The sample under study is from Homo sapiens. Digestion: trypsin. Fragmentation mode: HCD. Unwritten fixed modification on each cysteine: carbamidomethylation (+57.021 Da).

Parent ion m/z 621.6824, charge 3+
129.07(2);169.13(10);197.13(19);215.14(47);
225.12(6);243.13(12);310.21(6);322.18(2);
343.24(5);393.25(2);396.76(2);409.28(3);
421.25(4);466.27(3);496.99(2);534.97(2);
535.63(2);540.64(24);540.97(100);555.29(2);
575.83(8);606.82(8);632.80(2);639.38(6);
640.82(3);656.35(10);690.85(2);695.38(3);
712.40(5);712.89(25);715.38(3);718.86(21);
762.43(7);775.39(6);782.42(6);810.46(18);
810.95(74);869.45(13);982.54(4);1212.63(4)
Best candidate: EIPVLVTQ(deam)ISSTNHPVK, probability 0.99
Modified residues: deamidation on Q8; Mass error: +5.6 ppm; Share of listed intensity explained: 78%; Bond coverage: 10 of 16; Neutral mass: 1862.025 Da
What each peak is:
129.07(2) ?;169.13(10) internal PV-CO;197.13(19) internal PV;215.14(47) a2;
225.12(6) b2-H2O;243.13(12) b2;310.21(6) internal IPV;322.18(2) b3-H2O;
343.24(5) y3;393.25(2) ?;396.76(2) ?;409.28(3) internal PVLV;
421.25(4) b4-H2O;466.27(3) ?;496.99(2) ?;534.97(2) ?;
535.63(2) ?;540.64(24) ?;540.97(100) y15+++;555.29(2) ?;
575.83(8) ?;606.82(8) y11++;632.80(2) ?;639.38(6) internal PVLVTQ(deam);
640.82(3) ?;656.35(10) y12++;690.85(2) ?;695.38(3) y6;
712.40(5) ?;712.89(25) y13++;715.38(3) ?;718.86(21) ?;
762.43(7) y14++;775.39(6) ?;782.42(6) y7;810.46(18) ?;
810.95(74) y15++;869.45(13) y8;982.54(4) y9;1212.63(4) y11